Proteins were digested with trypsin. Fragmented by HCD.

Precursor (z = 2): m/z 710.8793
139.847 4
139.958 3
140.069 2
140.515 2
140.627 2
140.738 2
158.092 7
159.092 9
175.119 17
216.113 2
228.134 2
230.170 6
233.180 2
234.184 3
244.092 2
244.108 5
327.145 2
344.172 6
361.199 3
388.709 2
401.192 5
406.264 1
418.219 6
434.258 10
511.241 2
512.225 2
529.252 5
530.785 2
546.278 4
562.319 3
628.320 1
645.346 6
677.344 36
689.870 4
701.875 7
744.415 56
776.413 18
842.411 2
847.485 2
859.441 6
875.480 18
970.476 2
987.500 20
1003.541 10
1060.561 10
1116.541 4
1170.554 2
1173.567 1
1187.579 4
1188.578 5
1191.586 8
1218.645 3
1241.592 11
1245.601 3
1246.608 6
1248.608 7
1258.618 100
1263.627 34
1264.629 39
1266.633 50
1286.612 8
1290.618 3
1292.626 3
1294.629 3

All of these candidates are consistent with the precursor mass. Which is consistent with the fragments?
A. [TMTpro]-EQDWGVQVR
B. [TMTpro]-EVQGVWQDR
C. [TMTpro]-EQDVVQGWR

C, peptide [TMTpro]-EQDVVQGWR. How many b and y ions match? 7 for A, 4 for B and 15 for C.

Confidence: high, 99%
Marked peaks: y1 at 175.119, y2 at 361.199, y3 at 418.219, y4 at 546.278, y5 at 645.346, y6 at 744.415, y7 at 859.441, y8 at 987.500, b1 at 434.258, b2 at 562.319, b3 at 677.344, b4 at 776.413, b5 at 875.480, b6 at 1003.541, b7 at 1060.561, y1-NH3 at 158.092, y2-NH3 at 344.172, y3-NH3 at 401.192, y4-NH3 at 529.252, y5-NH3 at 628.320, y7-NH3 at 842.411, y8-NH3 at 970.476, a1 at 406.264, a5 at 847.485, p-H2O 2+ at 701.875, GW-CO internal at 216.113, VQ internal at 228.134, QD internal at 244.092, GW internal at 244.108, imm(W) at 159.092